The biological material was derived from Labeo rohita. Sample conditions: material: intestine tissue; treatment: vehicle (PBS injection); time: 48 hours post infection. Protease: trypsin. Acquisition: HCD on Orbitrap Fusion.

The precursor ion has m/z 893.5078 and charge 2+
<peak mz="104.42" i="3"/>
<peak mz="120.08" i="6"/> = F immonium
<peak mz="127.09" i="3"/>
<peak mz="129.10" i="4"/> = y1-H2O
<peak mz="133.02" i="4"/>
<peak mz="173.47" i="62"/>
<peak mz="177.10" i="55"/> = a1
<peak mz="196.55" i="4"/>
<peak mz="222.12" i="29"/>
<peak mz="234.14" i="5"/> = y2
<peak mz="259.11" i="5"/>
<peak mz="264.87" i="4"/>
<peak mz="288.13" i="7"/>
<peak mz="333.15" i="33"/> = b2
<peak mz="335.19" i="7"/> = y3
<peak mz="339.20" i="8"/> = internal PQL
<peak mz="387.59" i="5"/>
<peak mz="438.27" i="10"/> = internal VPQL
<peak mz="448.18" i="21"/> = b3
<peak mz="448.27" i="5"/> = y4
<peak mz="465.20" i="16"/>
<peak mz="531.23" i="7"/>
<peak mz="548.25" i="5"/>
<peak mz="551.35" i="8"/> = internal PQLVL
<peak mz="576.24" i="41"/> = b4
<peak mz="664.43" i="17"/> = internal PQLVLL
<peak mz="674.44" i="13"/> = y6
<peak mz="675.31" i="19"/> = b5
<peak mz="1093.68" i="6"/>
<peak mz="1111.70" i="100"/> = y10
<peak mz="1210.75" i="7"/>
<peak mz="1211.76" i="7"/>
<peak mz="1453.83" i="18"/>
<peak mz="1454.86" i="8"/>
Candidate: (cam)-FQDQVPQLVLLLTSK (0.70)
Measured neutral mass: 1785.001 Da